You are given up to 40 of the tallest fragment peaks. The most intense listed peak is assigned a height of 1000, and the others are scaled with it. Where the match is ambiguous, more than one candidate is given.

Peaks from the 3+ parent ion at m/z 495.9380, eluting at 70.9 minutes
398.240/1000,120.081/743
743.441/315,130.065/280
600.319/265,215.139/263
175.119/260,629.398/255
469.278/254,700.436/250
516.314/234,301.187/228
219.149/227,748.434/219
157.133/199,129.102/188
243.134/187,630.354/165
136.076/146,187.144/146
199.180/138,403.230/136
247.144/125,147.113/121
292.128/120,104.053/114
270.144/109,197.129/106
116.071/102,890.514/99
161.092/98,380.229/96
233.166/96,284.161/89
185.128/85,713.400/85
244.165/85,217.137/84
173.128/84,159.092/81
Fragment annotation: {"104.053": "imm(M)", "129.102": "y1-H2O", "147.113": "y1", "161.092": "a2", "284.161": "b3-H2O", "301.187": "y3", "380.229": "y4-H2O", "398.240": "y4", "469.278": "y5", "600.319": "y6", "713.400": "y7"}
Candidates:
1. STLIDTAAIMAPPGK 0.90
Molecular formula: C65H112N16O21S; Theoretical neutral mass: 1484.7909 Da; Share of listed intensity explained: 32%; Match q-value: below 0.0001; Measured neutral mass: 1484.792 Da

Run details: Taxonomy: Nasonia vitripennis. Proteins were digested with trypsin. For these measurements the instrument was Q Exactive HF.